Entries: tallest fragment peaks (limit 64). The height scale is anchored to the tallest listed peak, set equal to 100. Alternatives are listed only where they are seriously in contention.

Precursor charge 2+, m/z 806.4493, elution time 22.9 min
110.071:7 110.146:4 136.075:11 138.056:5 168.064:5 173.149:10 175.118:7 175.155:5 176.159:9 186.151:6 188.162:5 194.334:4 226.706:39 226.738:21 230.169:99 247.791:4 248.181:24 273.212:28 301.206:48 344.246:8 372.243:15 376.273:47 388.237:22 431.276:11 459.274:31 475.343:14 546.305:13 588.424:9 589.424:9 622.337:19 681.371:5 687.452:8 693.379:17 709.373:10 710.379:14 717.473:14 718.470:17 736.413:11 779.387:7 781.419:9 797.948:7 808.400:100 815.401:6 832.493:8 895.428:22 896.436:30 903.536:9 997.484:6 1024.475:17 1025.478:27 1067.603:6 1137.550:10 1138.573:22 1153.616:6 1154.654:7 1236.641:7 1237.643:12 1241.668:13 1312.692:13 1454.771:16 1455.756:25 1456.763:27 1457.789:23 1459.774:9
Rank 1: [+229.1629]-AASSYADELVK[+229.1629] 0.99
Elemental formula: C66[13C]8H120N14[15N]2O23
Monoisotopic mass: 1610.8921 Da
Precursor mass error: -5.0 ppm
Explained intensity: 42%
Bonds covered: 10 of 10
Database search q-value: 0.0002
Residues whose order the peaks leave open: none
Interpreted peaks:
mz,ion
230.17,intact tag
301.21,b1+
376.27,y1+
459.27,b3+
273.21,a1+
895.43,b7+
1024.48,b8+
372.24,b2+
475.34,y2+
717.47,y4+
546.31,b4+
431.28,a3+
136.08,Imm-Y
1137.55,b9+
709.37,b5+
588.42,y3+
903.54,y6+
344.25,a2+
832.49,y5+
1236.64,b10+
797.95,precursor-NH3++
1153.62,y8+
681.37,a5+

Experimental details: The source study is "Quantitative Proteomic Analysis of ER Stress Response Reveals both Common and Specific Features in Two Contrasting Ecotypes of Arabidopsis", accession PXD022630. Sampled organism(s): Arabidopsis thaliana. Experimental condition: material: whole seedlings. Proteolysis: trypsin. Which instrument and fragmentation? Q Exactive and HCD.